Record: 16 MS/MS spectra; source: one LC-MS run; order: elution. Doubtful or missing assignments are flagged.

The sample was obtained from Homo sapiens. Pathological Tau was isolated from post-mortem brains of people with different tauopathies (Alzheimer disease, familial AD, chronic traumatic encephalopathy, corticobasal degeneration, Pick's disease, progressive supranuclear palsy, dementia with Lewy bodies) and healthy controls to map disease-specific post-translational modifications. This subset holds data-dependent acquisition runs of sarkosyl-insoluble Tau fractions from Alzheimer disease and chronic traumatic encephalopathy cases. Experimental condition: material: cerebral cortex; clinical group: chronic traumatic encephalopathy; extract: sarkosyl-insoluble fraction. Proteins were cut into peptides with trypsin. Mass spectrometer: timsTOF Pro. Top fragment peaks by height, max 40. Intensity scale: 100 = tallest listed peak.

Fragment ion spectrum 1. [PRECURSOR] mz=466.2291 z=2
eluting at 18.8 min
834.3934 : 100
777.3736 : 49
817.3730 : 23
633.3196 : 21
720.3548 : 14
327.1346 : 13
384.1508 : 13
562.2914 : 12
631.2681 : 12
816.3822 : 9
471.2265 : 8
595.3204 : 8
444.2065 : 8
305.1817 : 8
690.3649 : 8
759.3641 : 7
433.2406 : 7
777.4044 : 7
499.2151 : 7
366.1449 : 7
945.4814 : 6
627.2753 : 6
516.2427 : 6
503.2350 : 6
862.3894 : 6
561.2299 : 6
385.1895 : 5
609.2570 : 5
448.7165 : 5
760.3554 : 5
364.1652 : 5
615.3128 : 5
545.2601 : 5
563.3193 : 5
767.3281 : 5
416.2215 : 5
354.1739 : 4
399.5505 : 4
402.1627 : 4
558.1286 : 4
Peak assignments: y3 (305.1817); y4 (433.2406); y6 (633.3196); y7 (720.3548); y8 (777.3736); y9 (834.3934); b6 (499.2151); b7 (627.2753); y5-NH3 (545.2601); y6-H2O (615.3128); y8-H2O (759.3641); y9-H2O (816.3822); y9-NH3 (817.3730); b7-H2O (609.2570); b9-H2O (767.3281)
Ranking:
1. PGGSAEQTGK (almost certain)
Mass error: +3.2 ppm
Protein match: Protein piccolo (PCLO, Q9Y6V0)

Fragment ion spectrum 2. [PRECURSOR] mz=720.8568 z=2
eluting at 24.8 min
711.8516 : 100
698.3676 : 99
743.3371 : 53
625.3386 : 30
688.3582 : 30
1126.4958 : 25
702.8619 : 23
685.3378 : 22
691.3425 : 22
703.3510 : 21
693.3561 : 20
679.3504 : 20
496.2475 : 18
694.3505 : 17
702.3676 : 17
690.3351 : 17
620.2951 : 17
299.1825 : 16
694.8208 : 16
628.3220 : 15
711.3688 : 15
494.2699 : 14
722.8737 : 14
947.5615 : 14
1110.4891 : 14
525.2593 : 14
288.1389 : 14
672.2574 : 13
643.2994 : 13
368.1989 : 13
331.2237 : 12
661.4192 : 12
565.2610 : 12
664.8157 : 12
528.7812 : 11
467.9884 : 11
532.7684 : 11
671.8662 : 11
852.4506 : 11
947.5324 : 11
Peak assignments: y2 (331.2237); y5 (698.3676); b6 (628.3220); b7 (743.3371); b10 (1110.4891); y9-NH3 (1126.4958); y10-NH3++ (620.2951); p-H2O++ (711.8516)
Ranking:
1. PSLC[+71.0371]GVDHTERR (less likely)

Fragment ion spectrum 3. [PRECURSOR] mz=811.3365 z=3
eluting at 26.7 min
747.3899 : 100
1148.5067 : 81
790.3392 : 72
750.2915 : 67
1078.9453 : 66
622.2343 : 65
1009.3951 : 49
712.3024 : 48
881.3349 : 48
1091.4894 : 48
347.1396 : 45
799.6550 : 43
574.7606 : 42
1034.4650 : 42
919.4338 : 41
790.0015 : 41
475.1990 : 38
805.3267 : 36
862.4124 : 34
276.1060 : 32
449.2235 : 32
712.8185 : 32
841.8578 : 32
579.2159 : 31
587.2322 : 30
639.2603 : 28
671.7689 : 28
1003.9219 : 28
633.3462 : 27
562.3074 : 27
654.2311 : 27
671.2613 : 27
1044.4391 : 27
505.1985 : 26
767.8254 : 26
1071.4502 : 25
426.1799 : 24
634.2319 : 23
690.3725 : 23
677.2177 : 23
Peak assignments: y4 (449.2235); y5 (562.3074); y6 (633.3462); y7 (690.3725); y8 (747.3899); y9 (862.4124); y10 (919.4338); y11 (1034.4650); y12 (1091.4894); y13 (1148.5067); y13++ (574.7606); y15++ (712.3024); y17++ (841.8578); b5 (622.2343); b6 (750.2915); b7 (881.3349); b8 (1009.3951); y16-NH3++ (767.8254); p-CH4SO+++ (790.0015); p-H2O+++ (805.3267); p-CH4SO+++ iso1 (790.3392)
Ranking:
1. M[+31.9898]QAQMQMQM[+15.9949]QGGDGDGGALGHHV (about even)
2. MQAQM[+31.9898]QMQM[+15.9949]QGGDGDGGALGHHV (less likely)
Protein match: Septin-2 (SEPTIN2, Q15019)

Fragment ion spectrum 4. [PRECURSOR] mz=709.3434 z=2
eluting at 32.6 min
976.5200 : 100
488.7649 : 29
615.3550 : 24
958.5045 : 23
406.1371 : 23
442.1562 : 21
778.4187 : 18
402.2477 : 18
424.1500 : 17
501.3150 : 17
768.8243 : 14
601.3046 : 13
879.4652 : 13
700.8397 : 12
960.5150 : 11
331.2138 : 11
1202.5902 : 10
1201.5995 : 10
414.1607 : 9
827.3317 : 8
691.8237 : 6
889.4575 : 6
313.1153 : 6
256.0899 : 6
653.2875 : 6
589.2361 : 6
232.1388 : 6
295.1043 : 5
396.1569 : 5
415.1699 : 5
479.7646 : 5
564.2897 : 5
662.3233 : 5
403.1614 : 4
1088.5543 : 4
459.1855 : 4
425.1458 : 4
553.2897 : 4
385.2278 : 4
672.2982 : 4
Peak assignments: y2 (232.1388); y3 (331.2138); y4 (402.2477); y5 (501.3150); y6 (615.3550); y7 (778.4187); y8 (879.4652); y9 (976.5200); y9++ (488.7649); y10++ (553.2897); b3 (256.0899); b4 (313.1153); b5 (442.1562); y9-H2O (958.5045); y9-H2O++ (479.7646); y10-NH3 (1088.5543); y12-H2O (1201.5995); y12-NH3 (1202.5902); y12-H2O++ (601.3046); b4-H2O (295.1043); b5-H2O (424.1500); a5 (414.1607)
Ranking:
1. SQ[-17.0265]GGEPTYNVAVGR (more likely than not)

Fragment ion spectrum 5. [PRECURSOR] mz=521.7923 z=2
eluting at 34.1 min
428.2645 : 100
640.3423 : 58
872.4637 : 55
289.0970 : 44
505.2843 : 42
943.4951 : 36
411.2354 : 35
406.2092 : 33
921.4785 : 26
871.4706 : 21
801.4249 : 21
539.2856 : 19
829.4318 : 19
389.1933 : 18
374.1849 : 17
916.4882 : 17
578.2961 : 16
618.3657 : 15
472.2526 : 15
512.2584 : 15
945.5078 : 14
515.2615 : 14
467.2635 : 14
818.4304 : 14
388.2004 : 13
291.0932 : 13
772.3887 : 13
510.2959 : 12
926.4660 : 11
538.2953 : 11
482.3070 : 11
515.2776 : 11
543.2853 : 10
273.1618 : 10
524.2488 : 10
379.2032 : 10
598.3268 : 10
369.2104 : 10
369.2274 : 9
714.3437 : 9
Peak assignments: y3 (406.2092); y4 (505.2843); y5 (618.3657); y7 (801.4249); y8 (872.4637); y9 (943.4951); y9++ (472.2526); b6 (538.2953); y3-H2O (388.2004); y9-NH3 (926.4660)
Ranking:
1. VAAS[-18.0106]NIVQMK (highly likely)
Mass error: +5.7 ppm
Protein match: Proteasome subunit beta type-2 (PSMB2, P49721)

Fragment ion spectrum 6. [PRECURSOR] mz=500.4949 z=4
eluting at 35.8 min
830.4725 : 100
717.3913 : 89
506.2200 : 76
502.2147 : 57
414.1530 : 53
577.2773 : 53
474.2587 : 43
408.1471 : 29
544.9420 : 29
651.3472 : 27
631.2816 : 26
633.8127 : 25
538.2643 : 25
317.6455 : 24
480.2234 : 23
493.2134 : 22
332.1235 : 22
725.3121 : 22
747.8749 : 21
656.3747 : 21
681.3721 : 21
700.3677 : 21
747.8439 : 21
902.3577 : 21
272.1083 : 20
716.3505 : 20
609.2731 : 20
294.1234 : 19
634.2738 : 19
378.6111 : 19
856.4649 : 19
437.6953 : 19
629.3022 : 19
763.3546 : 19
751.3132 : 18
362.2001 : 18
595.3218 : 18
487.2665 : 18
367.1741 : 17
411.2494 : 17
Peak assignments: y4 (474.2587); y6 (717.3913); y7 (830.4725); y10++ (633.8127); b2 (272.1083); b4 (506.2200); b5 (634.2738); b5++ (317.6455); b6++ (367.1741); b12++ (763.3546); y6-NH3 (700.3677); internal HQVD (480.2234); internal PHQVD (577.2773)
Ranking:
1. PC[+71.0371]PHQVDC[+71.0371]FLSRPTEK (highly likely)
Mass error: +2.7 ppm
Protein match: Gap junction alpha-1 protein (GJA1, P17302)

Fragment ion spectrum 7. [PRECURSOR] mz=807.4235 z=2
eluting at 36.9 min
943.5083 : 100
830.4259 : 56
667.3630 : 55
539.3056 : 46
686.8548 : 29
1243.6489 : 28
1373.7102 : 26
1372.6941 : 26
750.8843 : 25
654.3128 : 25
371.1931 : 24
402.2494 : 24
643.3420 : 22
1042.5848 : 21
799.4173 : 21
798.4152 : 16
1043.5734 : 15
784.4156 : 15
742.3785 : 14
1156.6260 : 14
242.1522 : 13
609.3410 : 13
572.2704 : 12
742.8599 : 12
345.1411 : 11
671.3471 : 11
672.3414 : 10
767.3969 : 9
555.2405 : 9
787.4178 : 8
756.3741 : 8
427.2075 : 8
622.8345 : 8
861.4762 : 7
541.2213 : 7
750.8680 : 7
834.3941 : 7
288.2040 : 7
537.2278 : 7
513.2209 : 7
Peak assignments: y2 (288.2040); y3 (402.2494); y4 (539.3056); y5 (667.3630); y6 (830.4259); y7 (943.5083); y8 (1042.5848); y9 (1156.6260); y10 (1243.6489); y11 (1372.6941); y11++ (686.8548); y12++ (750.8843); b2 (242.1522); b3 (371.1931); b5 (572.2704); b6 (671.3471); b7 (784.4156); y12-NH3++ (742.3785); b5-NH3 (555.2405); b6-NH3 (654.3128); b7-NH3 (767.3969); a6 (643.3420); p-H2O++ (798.4152); internal QES (345.1411)
Ranking:
1. LQESNVLYQHNLR (almost certain)
Mass error: +0.2 ppm
Protein match: Signal transducer and activator of transcription 3 (STAT3, P40763)

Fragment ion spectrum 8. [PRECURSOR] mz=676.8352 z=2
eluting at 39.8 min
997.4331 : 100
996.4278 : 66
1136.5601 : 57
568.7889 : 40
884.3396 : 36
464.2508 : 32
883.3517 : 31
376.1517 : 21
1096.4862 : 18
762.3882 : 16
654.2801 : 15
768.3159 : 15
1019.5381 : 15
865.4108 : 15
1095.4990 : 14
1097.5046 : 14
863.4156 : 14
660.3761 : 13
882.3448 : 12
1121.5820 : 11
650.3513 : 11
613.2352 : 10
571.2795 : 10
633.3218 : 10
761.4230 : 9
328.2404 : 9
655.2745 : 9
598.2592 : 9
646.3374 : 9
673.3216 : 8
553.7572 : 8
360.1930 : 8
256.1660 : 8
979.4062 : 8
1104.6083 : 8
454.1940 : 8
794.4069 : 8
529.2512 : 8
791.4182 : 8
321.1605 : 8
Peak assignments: y6 (762.3882); y9 (1019.5381)
Ranking:
1. GC[+71.0371]TGSLNMTLQR with an M+1 precursor (about even)
2. KEVDRAC[+71.0371]FGEK (less likely)

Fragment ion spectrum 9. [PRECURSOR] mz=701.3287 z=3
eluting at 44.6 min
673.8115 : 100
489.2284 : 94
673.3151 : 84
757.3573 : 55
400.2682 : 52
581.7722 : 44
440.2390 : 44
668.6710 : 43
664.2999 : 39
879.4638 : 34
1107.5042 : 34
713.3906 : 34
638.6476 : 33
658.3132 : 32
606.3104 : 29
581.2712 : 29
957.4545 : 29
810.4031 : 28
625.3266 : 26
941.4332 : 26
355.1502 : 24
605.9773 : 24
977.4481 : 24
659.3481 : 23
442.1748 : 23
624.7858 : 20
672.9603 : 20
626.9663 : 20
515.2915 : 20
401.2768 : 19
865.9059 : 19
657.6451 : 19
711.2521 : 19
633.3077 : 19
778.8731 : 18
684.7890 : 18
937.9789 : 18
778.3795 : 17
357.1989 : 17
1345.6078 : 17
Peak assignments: y3 (400.2682); y4 (515.2915); y6 (713.3906); y6++ (357.1989); y8 (977.4481); y8++ (489.2284); y10++ (581.2712); y11++ (624.7858); y12 (1345.6078); y12++ (673.3151); y14++ (778.3795); y18++ (957.4545); y19+++ (657.6451); b8 (757.3573); b10 (941.4332); y8-H3PO4 (879.4638); y8-H3PO4++ (440.2390); y12-H2O++ (664.2999); b4-H2O (355.1502); b5-H2O (442.1748); b12-H2O (1107.5042); p-H3PO4+++ (668.6710); y12++ iso1 (673.8115)
Ranking:
1. MGPSSSPIPSPSPS[+79.9663]PTDPKR (highly likely)
Mass error: +4.3 ppm
Protein match: Protein kinase C gamma type (PRKCG, P05129)

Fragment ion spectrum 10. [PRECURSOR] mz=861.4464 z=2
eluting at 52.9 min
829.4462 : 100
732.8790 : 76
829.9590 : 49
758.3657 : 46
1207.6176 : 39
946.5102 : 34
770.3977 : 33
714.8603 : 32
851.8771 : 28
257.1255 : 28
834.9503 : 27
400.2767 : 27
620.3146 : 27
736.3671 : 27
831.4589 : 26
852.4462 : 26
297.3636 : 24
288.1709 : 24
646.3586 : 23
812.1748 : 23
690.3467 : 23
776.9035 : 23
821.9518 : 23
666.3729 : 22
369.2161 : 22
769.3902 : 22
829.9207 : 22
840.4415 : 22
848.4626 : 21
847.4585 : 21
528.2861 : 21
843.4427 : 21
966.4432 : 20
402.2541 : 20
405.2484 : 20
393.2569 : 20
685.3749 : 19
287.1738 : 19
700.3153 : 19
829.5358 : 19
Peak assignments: y3 (393.2569); y7 (847.4585); y8 (946.5102); y11 (1207.6176); y14++ (732.8790); b15++ (714.8603); b9-H2O (758.3657); p-CH4SO++ (829.4462); p-H2O++ (852.4462); y7 iso1 (848.4626)
Ranking:
1. LGSGISSSSVLHGM[+15.9949]VFK (about even)

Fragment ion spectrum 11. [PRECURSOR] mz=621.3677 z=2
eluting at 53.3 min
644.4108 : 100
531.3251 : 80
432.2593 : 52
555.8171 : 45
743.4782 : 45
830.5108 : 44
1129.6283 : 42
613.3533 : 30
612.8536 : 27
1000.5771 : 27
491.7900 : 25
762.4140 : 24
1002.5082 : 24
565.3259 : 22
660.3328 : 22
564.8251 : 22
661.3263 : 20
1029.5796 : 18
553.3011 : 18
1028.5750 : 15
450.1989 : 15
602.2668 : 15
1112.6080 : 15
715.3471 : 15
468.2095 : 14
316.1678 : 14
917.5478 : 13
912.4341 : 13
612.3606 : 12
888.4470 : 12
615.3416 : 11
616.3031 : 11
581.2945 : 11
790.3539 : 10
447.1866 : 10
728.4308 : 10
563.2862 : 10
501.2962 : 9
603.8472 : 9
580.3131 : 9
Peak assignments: y4 (432.2593); y5 (531.3251); y6 (644.4108); y7 (743.4782); y8 (830.5108); y9 (917.5478); y10 (1000.5771); y11++ (564.8251); y10-H2O++ (491.7900); y11-H2O++ (555.8171); b6-H2O (580.3131); b6-NH3 (581.2945); p-H2O++ (612.3606); p-NH3++ (612.8536); y11++ iso1 (565.3259); p-NH3++ iso1 (613.3533)
Ranking:
1. LQT[-18.0106]SSVLVSGLR (highly likely)
Mass error: +5.6 ppm
Protein match: Ubiquitin-like modifier-activating enzyme 1 (UBA1, P22314)

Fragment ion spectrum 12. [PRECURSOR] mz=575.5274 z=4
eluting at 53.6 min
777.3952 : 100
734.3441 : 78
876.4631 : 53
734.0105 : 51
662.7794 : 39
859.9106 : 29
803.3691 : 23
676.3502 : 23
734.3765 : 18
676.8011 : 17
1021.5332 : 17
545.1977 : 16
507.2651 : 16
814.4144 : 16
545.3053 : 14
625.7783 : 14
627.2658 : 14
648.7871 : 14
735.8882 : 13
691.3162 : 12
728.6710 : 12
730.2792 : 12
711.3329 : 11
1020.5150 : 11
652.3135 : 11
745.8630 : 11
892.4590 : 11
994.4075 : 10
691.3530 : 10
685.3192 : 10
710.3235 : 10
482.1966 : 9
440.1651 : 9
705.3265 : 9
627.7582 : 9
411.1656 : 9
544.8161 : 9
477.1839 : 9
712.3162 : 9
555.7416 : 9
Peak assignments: y4 (545.3053); y5 (676.3502); y6 (777.3952); y7 (876.4631); y8++ (507.2651); y13++ (803.3691); y14++ (859.9106); y17+++ (691.3162); y18+++ (710.3235); y19+++ (734.0105); b13++ (712.3162); internal GSHE (411.1656); internal DYEH (545.1977); y19+++ iso1 (734.3441)
Ranking:
1. VAGSHELGQDYEHVTMLQER (almost certain)
Mass error: +4.6 ppm
Protein match: Spectrin beta chain, non-erythrocytic 1 (SPTBN1, Q01082)

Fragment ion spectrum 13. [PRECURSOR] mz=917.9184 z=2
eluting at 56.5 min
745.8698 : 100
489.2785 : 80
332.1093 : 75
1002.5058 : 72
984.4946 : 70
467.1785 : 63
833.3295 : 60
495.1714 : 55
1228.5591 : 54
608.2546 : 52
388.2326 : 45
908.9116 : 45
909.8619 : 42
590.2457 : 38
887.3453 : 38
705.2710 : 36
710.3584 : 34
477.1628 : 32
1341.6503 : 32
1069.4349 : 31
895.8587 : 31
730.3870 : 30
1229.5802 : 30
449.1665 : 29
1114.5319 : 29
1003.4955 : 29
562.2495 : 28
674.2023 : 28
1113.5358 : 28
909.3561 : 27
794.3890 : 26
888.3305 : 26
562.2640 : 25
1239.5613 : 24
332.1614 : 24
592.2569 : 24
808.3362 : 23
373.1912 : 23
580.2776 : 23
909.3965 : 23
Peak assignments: y3 (388.2326); y4 (489.2785); y8 (1002.5058); b3 (332.1093); b4 (495.1714); b5 (608.2546); b6 (705.2710); b7 (833.3295); y8-H2O (984.4946); y9-NH3 (1113.5358); b4-H2O (477.1628); b5-H2O (590.2457); a4 (467.1785); p-H2O++ (908.9116); p-NH3++ (909.3965); y9-NH3 iso1 (1114.5319)
Ranking:
1. TDDYLD[-18.0106]QPC[+71.0371]LETVNR (highly likely)
Mass error: +1.0 ppm
Protein match: Rab GDP dissociation inhibitor alpha (GDI1, P31150)

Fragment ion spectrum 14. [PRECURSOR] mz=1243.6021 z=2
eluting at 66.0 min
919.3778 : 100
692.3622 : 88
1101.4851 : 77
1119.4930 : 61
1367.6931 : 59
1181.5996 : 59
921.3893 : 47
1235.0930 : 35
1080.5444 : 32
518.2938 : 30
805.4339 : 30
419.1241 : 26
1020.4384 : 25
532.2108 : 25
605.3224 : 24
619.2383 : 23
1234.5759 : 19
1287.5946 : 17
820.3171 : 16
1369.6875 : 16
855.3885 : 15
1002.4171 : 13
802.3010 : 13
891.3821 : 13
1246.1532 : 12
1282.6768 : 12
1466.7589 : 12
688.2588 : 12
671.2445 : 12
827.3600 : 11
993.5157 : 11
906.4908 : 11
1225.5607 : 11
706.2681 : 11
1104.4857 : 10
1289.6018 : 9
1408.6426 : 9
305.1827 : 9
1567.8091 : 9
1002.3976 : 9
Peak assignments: y3 (305.1827); y5 (518.2938); y6 (605.3224); y7 (692.3622); y8 (805.4339); y9 (906.4908); y10 (993.5157); y11 (1080.5444); y12 (1181.5996); y14 (1367.6931); y15 (1466.7589); y16 (1567.8091); b4 (419.1241); b5 (532.2108); b6 (619.2383); b7 (706.2681); b8 (820.3171); b9 (919.3778); b10 (1020.4384); b11 (1119.4930); b7-H2O (688.2588); b8-H2O (802.3010); b10-H2O (1002.4171); b11-H2O (1101.4851); b13-H2O (1287.5946); a9 (891.3821); p-H2O++ (1234.5759); p-NH3++ (1235.0930)
Ranking:
1. [+27.9949]-MSGDLSSNVTVSVTSSTISSNVASK (highly likely)
Mass error: +1.7 ppm
Protein match: Keratin, type II cytoskeletal 2 epidermal (KRT2, P35908)

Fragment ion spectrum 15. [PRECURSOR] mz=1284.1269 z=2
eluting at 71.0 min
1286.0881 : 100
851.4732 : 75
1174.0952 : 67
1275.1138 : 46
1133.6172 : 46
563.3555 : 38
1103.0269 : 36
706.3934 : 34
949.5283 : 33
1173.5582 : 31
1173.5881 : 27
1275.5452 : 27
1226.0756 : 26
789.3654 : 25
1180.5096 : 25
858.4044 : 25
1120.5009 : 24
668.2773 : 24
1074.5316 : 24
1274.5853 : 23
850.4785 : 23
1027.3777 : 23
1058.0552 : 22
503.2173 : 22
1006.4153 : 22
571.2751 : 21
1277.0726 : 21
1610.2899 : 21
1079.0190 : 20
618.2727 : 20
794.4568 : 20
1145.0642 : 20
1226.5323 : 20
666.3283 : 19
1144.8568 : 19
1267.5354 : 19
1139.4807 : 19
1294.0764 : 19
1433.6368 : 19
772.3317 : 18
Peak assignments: y5 (563.3555); y8 (850.4785); y9 (949.5283); y11 (1133.6172); y22++ (1145.0642); y23++ (1173.5881); b11 (1120.5009); b14 (1433.6368); p-NH3++ (1275.1138); internal PSVGTE (571.2751); y23++ iso1 (1174.0952)
Ranking:
1. YGGPPPDSVYSGQQPSVGTEIFVGK with an M+1 precursor (more likely than not)

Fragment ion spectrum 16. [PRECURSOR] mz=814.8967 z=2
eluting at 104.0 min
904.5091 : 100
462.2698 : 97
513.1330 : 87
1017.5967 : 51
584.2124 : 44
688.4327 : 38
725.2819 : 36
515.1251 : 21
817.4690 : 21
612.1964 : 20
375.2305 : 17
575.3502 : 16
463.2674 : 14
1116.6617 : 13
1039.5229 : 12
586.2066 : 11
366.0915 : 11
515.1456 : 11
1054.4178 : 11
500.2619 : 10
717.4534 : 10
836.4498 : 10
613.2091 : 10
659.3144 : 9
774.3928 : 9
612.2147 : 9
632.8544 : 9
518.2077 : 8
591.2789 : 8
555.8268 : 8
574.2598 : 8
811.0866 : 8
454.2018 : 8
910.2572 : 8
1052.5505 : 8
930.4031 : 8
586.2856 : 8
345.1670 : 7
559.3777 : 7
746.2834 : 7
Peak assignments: y3 (375.2305); y4 (462.2698); y5 (575.3502); y6 (688.4327); y7 (817.4690); y8 (904.5091); y9 (1017.5967); y10 (1116.6617); b3 (366.0915); b4 (513.1330); b5 (612.1964); b6 (725.2819)
Ranking:
1. C[+47.9847]VDM[+15.9949]VISELISTVR (highly likely)
Mass error: -0.5 ppm
Protein match: Dynamin-1 (DNM1, Q05193)